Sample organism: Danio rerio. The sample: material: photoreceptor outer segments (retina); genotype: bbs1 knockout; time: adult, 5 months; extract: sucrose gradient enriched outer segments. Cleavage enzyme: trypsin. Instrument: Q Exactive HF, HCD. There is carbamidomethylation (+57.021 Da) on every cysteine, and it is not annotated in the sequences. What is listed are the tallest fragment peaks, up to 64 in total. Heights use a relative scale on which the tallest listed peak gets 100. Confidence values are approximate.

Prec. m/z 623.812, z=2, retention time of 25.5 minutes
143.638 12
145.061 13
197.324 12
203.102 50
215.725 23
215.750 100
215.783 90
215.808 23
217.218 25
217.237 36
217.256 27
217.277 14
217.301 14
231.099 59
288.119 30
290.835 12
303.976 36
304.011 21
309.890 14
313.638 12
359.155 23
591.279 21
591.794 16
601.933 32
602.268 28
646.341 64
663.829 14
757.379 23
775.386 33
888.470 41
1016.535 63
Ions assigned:
- 646.341: y6
- 1016.535: y10
- 231.099: b2
- 203.102: a2
- 888.470: y8
- 775.386: y7
- 288.119: b3
- 757.379: y7-H2O
- 359.155: b4
Best candidate: TEGAIEPTETAK
Confidence: probable
PTMs: none | Molecular formula: C52H87N13O22 | Intensity explained: 39% | From protein: glutaminase (glsb, A0A8N7TDH1) | Order taken from the database: T1-E2, P7-K12